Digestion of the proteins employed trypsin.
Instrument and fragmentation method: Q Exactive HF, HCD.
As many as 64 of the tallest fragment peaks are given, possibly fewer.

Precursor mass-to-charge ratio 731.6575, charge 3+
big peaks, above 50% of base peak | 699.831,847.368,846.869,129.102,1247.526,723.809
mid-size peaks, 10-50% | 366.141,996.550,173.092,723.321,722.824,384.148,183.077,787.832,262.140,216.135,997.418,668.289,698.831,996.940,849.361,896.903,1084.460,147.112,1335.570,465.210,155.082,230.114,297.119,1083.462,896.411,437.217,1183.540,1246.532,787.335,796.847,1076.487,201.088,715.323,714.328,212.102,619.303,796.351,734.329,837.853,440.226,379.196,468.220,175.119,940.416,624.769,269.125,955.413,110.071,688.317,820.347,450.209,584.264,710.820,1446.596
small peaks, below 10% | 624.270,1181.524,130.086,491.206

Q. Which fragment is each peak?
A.
y1+ +K 147.11
y2+ +D 262.14
y4+ +ND 491.21
y5+ +K 619.30
y6+ +D 734.33
y7+ +D 849.36
y9+ +NI 1076.49
y11++ +GD 624.77
y12+ +S 1335.57
y12++ 668.29
y14++ +QQ 796.35
y15++ +T 846.87
y16++ +V 896.41
y19++ +GGS 996.94
b2+ +EA 201.09
y1-H2O+ 129.10
y1-NH3+ 130.09
y13-NH3+ 1446.60
y13-H2O++ 723.32
y13-NH3++ 723.81
y14-H2O++ 787.34
y14-NH3++ 787.83
y15-H2O++ 837.85
b2-H2O+ 183.08
b4-H2O+ 297.12
b5-H2O+ 384.15
b7-H2O+ 584.26
a2+ 173.09
a3+ 230.11
y14++ M+1 796.85
y15++ M+1 847.37

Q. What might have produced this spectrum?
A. EAGGSVTQQSGDNIDDKNDDK (secure)